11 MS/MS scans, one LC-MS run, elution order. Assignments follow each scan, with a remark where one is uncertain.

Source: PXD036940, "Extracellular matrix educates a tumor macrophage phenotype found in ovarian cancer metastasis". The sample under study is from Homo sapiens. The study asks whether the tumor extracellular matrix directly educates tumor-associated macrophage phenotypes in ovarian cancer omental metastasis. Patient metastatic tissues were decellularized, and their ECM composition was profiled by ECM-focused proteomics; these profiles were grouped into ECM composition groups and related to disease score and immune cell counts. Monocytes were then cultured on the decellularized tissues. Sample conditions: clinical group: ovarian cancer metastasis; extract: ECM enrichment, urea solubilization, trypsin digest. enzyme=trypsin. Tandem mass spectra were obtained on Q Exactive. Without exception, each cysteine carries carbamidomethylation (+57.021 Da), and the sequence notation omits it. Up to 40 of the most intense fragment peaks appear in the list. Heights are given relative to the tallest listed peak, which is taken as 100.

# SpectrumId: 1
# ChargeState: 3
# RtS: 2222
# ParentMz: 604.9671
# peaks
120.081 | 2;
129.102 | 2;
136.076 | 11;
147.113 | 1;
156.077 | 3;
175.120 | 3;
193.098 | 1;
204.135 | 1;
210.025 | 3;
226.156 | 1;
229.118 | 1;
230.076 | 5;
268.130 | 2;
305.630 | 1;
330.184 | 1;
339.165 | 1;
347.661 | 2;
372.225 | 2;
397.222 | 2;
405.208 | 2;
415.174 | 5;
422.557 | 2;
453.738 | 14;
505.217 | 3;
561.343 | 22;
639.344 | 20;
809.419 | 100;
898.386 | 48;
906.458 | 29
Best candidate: VGPP(ox)GPSGNAGPP(ox)GPP(ox)GPAGK (very weak)
Neutral mass: 1811.879 Da
Labelled peaks: a2 (129.102), y1 (147.113), y2 (204.135), a3 (226.156), int(GPP(ox)) (268.130), int(AGPP(ox)) (339.165), y4 (372.225), y9²⁺ (405.208), y10²⁺ (453.738), y7 (639.344), y9 (809.419), y10 (906.458)

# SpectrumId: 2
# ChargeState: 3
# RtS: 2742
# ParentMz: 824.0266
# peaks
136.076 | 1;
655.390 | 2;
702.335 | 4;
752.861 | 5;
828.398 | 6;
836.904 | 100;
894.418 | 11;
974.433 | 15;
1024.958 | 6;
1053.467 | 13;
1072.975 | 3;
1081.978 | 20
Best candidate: GSYGGTCDPATGQCSCRPGVGGLR (strong)
Bond coverage: 9 of 23
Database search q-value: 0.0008
Protein's organism: Homo sapiens
Neutral mass: 2469.058 Da
Labelled peaks: immonium Y (136.076), y7 (655.390), y13²⁺ (702.335), y14²⁺ (752.861), y16-NH3²⁺ (828.398), y16²⁺ (836.904), y17²⁺ (894.418), y18²⁺ (974.433), y19²⁺ (1024.958), y20²⁺ (1053.467), y21-H2O²⁺ (1072.975), y21²⁺ (1081.978)

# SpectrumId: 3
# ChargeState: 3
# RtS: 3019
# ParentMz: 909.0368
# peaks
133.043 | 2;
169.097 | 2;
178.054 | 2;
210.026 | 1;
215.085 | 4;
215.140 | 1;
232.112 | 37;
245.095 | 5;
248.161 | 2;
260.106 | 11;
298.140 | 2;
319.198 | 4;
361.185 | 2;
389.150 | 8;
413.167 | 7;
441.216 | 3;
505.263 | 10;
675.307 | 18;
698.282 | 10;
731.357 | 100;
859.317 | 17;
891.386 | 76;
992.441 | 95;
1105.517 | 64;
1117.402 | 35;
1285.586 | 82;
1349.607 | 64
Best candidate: CVEESGSAHCVCP(ox)MLTCPEAN(deam)ATK (moderate) / CVEESGSAHCVCPM(ox)LTCPEAN(deam)ATK (very weak)
Protein's organism: Homo sapiens
Neutral mass: 2724.089 Da
Labelled peaks (top candidate): a1 (133.043), int(LT) (215.140), a2 (232.112), int(P(ox)M) (245.095), y2 (248.161), b2 (260.106), int(PEA) (298.140), y3 (319.198), b3 (389.150), int(PEAN(deam)) (413.167), y5 (505.263), y12²⁺ (675.307), y7 (731.357), y8 (891.386), y9 (992.441), y10 (1105.517), b10 (1117.402), y12 (1349.607)

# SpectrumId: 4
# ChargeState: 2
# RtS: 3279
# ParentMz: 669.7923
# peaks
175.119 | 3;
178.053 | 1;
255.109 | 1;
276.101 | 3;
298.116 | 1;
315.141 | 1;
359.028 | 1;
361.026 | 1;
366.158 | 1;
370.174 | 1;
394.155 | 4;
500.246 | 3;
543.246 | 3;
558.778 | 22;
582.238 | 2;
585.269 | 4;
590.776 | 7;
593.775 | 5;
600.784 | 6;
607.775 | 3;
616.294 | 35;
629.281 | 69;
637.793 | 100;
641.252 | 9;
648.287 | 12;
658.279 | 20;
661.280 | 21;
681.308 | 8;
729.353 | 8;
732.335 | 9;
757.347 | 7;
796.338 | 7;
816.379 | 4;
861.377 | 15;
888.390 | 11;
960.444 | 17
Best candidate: (carb)-DRVEDVMM(ox)ER (moderate)
Neutral mass: 1337.570 Da
Labelled peaks: y1 (175.119), b2-NH3 (298.116), b2 (315.141), b6-H2O²⁺ (370.174), int(RVED) (500.246), y9-CH4SO²⁺ (558.778), y4 (582.238), y9²⁺ (590.776), p-CH4SO²⁺ (637.793), b5-NH3 (641.252), b5 (658.279), p-NH3²⁺ (661.280), y5 (681.308), a6 (729.353), y6-CH4SO (732.335), b6 (757.347), y6 (796.338), y7-CH4SO (861.377), b7 (888.390), y8-CH4SO (960.444)

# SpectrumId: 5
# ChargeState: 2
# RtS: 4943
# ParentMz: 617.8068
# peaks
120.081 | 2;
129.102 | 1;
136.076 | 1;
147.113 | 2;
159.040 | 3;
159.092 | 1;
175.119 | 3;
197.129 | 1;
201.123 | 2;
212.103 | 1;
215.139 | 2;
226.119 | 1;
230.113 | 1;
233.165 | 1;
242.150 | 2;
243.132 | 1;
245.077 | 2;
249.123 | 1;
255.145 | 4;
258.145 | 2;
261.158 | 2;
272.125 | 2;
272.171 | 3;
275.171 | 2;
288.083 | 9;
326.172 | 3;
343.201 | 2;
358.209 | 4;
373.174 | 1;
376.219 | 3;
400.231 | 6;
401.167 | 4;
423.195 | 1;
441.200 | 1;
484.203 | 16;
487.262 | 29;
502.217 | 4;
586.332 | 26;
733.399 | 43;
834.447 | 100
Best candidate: (carb)-DEITFVSGAPR (strong)
Bond coverage: 9 of 10
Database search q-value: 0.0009
Protein's organism: Homo sapiens
Neutral mass: 1233.599 Da
Labelled peaks: immonium F (120.081), b1 (159.040), y1 (175.119), int(IT-H2O) (197.129), int(IT) (215.139), int(GAP) (226.119), int(EI) (243.132), int(TF) (249.123), y2-NH3 (255.145), y2 (272.171), b2 (288.083), a3 (373.174), y4 (400.231), b3 (401.167), b4-H2O (484.203), y5 (487.262), b4 (502.217), y6 (586.332), y7 (733.399), y8 (834.447)

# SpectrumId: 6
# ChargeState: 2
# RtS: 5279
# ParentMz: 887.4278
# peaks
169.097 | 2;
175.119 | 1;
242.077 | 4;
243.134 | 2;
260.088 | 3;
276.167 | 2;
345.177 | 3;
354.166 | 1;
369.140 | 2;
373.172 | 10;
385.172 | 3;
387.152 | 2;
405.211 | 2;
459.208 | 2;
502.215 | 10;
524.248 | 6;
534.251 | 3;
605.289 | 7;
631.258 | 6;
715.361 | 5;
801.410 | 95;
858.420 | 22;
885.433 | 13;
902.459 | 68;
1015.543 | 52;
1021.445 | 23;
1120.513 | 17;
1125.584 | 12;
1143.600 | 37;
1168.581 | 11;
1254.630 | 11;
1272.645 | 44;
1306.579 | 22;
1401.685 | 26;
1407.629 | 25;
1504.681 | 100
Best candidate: (carb)-SELEEQLTPVAEETR (strong)
Bond coverage: 12 of 14
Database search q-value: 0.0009
Protein's organism: Homo sapiens
Neutral mass: 1772.841 Da
Labelled peaks: y1 (175.119), b2-H2O (242.077), int(EL) (243.134), b2 (260.088), y2 (276.167), a3 (345.177), int(EEQ-H2O) (369.140), b3 (373.172), int(EEQ) (387.152), y3 (405.211), b4 (502.215), y4 (534.251), y5 (605.289), b5 (631.258), y7 (801.410), y8-NH3 (885.433), y8 (902.459), y9 (1015.543), y10-H2O (1125.584), y10 (1143.600), y11-H2O (1254.630), y11 (1272.645), y12 (1401.685)

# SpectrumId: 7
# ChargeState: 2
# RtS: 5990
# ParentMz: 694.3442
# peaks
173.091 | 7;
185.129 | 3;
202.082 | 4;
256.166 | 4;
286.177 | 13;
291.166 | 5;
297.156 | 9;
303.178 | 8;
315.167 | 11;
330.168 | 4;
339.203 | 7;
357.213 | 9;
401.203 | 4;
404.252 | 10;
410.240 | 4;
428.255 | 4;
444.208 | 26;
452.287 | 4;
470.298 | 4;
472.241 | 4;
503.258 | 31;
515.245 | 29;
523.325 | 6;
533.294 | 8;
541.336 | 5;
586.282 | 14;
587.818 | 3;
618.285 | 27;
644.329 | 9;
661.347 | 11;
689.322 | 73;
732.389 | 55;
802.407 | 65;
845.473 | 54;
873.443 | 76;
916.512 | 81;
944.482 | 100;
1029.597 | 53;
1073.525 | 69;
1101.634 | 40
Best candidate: (carb)-ASLEAAIADAEQR (strong)
Bond coverage: 9 of 12
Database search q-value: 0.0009
Protein's organism: Homo sapiens
Neutral mass: 1386.674 Da
Labelled peaks: int(AI) (185.129), b2 (202.082), int(AAI) (256.166), b3-H2O (297.156), y2 (303.178), b3 (315.167), int(SLE) (330.168), int(SLEA) (401.203), b4 (444.208), y4 (503.258), b5 (515.245), b6 (586.282), y5 (618.285), y6 (689.322), y7 (802.407), y8 (873.443), y9 (944.482), y10 (1073.525)

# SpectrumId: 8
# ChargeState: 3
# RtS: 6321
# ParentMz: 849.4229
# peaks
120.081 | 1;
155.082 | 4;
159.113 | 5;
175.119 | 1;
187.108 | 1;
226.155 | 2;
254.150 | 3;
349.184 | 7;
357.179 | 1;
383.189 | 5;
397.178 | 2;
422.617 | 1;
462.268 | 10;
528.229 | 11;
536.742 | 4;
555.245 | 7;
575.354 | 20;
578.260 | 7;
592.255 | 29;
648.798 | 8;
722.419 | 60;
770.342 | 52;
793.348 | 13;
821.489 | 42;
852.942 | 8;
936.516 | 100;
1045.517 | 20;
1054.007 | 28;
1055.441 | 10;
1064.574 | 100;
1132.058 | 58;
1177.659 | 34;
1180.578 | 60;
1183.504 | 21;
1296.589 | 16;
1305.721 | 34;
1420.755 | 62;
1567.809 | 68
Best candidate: SVPGVEGDTHFDQLQDVFLLSSR (very strong)
Bond coverage: 16 of 22
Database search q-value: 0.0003
Protein's organism: Homo sapiens
Neutral mass: 2545.247 Da
Labelled peaks: immonium F (120.081), int(PG) (155.082), a2 (159.113), y1 (175.119), b2 (187.108), int(VPG) (254.150), y3 (349.184), int(DQL) (357.179), y4 (462.268), int(PGVEGD) (555.245), y5 (575.354), y6 (722.419), y7 (821.489), y14²⁺ (852.942), y8 (936.516), y18²⁺ (1054.007), y9 (1064.574), y20²⁺ (1132.058), y10 (1177.659), y21²⁺ (1180.578), y11 (1305.721), y12 (1420.755), y13 (1567.809)

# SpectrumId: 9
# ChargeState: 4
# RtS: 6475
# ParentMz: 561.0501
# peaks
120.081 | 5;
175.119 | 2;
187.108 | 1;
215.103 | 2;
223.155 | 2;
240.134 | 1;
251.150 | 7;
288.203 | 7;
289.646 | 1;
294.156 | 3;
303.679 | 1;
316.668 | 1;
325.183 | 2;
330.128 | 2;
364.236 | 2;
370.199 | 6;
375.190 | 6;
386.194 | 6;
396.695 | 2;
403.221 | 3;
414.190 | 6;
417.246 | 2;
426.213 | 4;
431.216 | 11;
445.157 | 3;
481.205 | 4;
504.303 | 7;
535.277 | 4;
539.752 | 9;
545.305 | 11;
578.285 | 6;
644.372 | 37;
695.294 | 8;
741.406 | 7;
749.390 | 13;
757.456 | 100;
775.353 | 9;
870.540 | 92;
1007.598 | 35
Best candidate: (carb)-HLHFVDVDDLHIIVQELR (moderate)
Neutral mass: 2240.171 Da
Labelled peaks: immonium F (120.081), y1 (175.119), int(VD-CO) (187.108), int(VD) (215.103), int(LH-CO) (223.155), int(LH) (251.150), y2 (288.203), b4²⁺ (289.646), b2 (294.156), int(DVD) (330.128), int(LHI) (364.236), b6²⁺ (396.695), a3 (403.221), y3 (417.246), b3 (431.216), int(DVDD) (445.157), int(DDLH) (481.205), y8²⁺ (504.303), y4 (545.305), b4 (578.285), y5 (644.372), y6 (757.456), y7 (870.540), y8 (1007.598)

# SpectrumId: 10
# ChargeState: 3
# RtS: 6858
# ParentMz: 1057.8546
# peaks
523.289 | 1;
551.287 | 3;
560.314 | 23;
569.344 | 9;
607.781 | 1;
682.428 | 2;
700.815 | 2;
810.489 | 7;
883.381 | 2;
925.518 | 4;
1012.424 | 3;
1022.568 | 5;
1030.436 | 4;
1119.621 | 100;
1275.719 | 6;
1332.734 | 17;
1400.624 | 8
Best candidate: SVEQDNDLELADAYYLGGVPPDQLPPSLR (strong)
Bond coverage: 10 of 28
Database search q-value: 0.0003
Protein's organism: Homo sapiens
Neutral mass: 3170.542 Da
Labelled peaks: int(PPDQL) (551.287), y10²⁺ (560.314), y5 (569.344), y6 (682.428), y7 (810.489), b8-H2O (883.381), y8 (925.518), b9-H2O (1012.424), y9 (1022.568), b9 (1030.436), y10 (1119.621), y12 (1275.719), y13 (1332.734), b13 (1400.624)

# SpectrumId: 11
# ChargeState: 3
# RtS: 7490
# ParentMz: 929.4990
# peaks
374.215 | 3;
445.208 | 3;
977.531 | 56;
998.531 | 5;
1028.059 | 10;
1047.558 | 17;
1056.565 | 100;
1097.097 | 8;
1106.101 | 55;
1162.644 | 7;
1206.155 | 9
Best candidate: LN(deam)FSLVGTPLSAFGNLRPVLAEDAQR (strong)
Bond coverage: 8 of 25
Protein's organism: Homo sapiens
Neutral mass: 2785.475 Da
Labelled peaks: y3 (374.215), b4-H2O (445.208), y18²⁺ (977.531), y9 (998.531), y19²⁺ (1028.059), y20-H2O²⁺ (1047.558), y20²⁺ (1056.565), y21-H2O²⁺ (1097.097), y21²⁺ (1106.101), y22²⁺ (1162.644), y23²⁺ (1206.155)